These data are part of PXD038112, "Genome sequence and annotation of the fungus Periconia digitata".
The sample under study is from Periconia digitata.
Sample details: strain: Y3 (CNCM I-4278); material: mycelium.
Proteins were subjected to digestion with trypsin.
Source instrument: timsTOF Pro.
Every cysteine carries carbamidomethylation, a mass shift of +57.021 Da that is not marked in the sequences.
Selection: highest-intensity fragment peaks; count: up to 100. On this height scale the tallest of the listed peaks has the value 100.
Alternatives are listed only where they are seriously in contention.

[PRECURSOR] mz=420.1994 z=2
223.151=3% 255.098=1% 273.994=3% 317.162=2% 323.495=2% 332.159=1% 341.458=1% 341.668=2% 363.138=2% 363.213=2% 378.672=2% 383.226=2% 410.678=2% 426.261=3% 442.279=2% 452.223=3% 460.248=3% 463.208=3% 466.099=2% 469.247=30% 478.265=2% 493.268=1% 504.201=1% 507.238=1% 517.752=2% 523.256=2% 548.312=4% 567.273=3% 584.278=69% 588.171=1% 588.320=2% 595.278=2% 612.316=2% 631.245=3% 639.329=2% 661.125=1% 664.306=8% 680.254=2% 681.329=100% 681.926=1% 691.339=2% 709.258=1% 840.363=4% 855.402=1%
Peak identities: 452.223 -> y3-NH3 | 469.247 -> y3 | 584.278 -> y4 | 664.306 -> y5-NH3 | 681.329 -> y5
Proposed sequence: SAPDFFR
Assignment confidence: 0.65
Measured neutral mass: 838.384 Da